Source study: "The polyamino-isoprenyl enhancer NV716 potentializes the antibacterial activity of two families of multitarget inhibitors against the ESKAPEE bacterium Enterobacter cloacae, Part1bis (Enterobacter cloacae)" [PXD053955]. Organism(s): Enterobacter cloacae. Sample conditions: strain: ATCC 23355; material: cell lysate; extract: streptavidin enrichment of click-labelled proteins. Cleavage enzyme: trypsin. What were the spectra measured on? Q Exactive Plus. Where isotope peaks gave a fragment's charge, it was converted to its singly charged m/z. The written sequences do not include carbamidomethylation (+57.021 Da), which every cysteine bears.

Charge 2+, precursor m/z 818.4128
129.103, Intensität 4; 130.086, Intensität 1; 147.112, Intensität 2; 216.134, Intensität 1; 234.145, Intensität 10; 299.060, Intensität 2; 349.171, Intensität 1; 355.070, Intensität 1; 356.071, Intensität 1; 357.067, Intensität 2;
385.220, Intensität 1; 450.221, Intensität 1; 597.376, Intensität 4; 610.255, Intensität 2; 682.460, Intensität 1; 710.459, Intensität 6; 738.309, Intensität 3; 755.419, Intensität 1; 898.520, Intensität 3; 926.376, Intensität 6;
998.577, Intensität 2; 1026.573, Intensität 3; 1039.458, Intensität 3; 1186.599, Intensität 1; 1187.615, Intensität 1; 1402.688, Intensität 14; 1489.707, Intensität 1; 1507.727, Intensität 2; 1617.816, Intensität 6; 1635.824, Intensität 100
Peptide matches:
* LRDIVIGMGACTDSK (prob. 0.99)
Error: -0.6 ppm
Matched intensity: 91%
Bond coverage: 9 of 14
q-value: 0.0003
Protein: Purine nucleoside phosphorylase DeoD-type (deoD, A0A144DXX3)
Protein positions: 101-115
Taxon: Enterobacter cloacae
Order not shown by the fragments: L1-D3, I4-V5, G7-M8, G9-A10
Peak assignments: 129.103: y1-H2O, 130.086: y1-NH3, 147.112: y1, 216.134: y2-H2O, 234.145: y2, 349.171: y3, 385.220: b3, 450.221: y4, 597.376: b5, 610.255: y5, 682.460: a6, 710.459: b6, 738.309: y7, 898.520: b8, 926.376: y9, 998.577: a10, 1026.573: b10, 1039.458: y10, 1186.599: b11, 1402.688: b13, 1489.707: b14, 1635.824: parent